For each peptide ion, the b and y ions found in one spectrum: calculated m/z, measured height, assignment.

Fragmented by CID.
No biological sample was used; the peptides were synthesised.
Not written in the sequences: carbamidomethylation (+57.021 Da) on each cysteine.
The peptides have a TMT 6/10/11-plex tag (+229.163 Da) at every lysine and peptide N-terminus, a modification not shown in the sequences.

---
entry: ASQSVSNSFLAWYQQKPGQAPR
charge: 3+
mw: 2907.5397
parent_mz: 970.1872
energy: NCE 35
x: [313.174, 343.209, 388.239, 471.267, 491.803, 516.298, 603.330, 619.862, 625.342, 701.394, 702.398, 789.430, 794.433, 829.952, 886.494, 903.473, 960.028, 982.600, 990.505, 1003.544, 1060.566, 1104.082, 1110.658, 1137.574, 1142.610, 1153.616, 1197.132, 1219.647, 1238.717, 1250.658, 1261.161, 1283.676, 1304.677, 1319.195, 1321.695, 1367.721, 1401.780, 1507.774, 1587.859, 1658.896, 1670.838, 1798.896, 1926.955]
rel_int: [4, 12, 8, 4, 8, 8, 25, 12, 96, 21, 38, 17, 29, 25, 12, 29, 8, 38, 17, 4, 4, 29, 25, 29, 100, 12, 33, 12, 29, 25, 4, 46, 50, 21, 50, 42, 38, 12, 29, 8, 8, 8, 4]
ann: ["y6^2+", "y3", "b2", "y4", "y7^2+", "b3", "b4", "y9^2+", "y6", "y10^2+", "b5", "b6", "y11^2+", "y12^2+", "y13^2+", "b7", "y14^2+", "y7", "b8", "y15^2+", "y16^2+", "y17^2+", "y8", "b9", "b16^2+", "y18^2+", "y19^2+", "b18^2+", "y9", "b10", "y20^2+", "b19^2+", "y21^2+", "b20^2+", "b11", "b21^2+", "y10", "b12", "y11", "y12", "b13", "b14", "b15"]

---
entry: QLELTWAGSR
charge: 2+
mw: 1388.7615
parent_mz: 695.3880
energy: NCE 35
x: [262.151, 288.648, 319.172, 358.229, 390.210, 471.313, 516.777, 576.289, 600.355, 677.337, 713.440, 790.421, 814.487, 919.463, 1000.567, 1032.547, 1071.604, 1128.625, 1215.657]
rel_int: [1, 2, 6, 69, 11, 33, 2, 24, 100, 56, 40, 92, 65, 59, 16, 100, 35, 14, 21]
ann: ["y2", "y5^2+", "y3", "b1", "y4", "b2", "y9^2+", "y5", "b3", "y6", "b4", "y7", "b5", "y8", "b6", "y9", "b7", "b8", "b9"]

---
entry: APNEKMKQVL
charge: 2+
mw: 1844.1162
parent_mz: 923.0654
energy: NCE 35
x: [301.207, 512.303, 602.896, 641.346, 667.418, 716.487, 743.955, 772.965, 807.984, 847.527, 857.518, 998.604, 1129.644, 1204.785, 1544.923, 1614.960]
rel_int: [7, 2, 7, 7, 1, 7, 19, 100, 65, 6, 66, 4, 5, 7, 28, 1]
ann: ["b1", "b3", "y6^2+", "b4", "y7^2+", "y4", "b7^2+", "y9^2+", "b8^2+", "y5", "b9^2+", "b5", "b6", "y6", "y9", "b8"]

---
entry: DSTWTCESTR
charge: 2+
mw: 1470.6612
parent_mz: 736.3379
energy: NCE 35
x: [276.167, 345.197, 363.199, 377.163, 432.229, 492.241, 533.277, 652.272, 719.356, 753.320, 820.404, 939.399, 980.435, 1040.447, 1109.477, 1127.479, 1196.509, 1297.557]
rel_int: [5, 59, 41, 2, 22, 10, 31, 20, 44, 31, 46, 39, 24, 28, 83, 100, 21, 18]
ann: ["y2", "b1", "y3", "y6^2+", "b2", "y4", "b3", "y5", "b4", "y6", "b5", "y7", "b6", "y8", "b7", "y9", "b8", "b9"]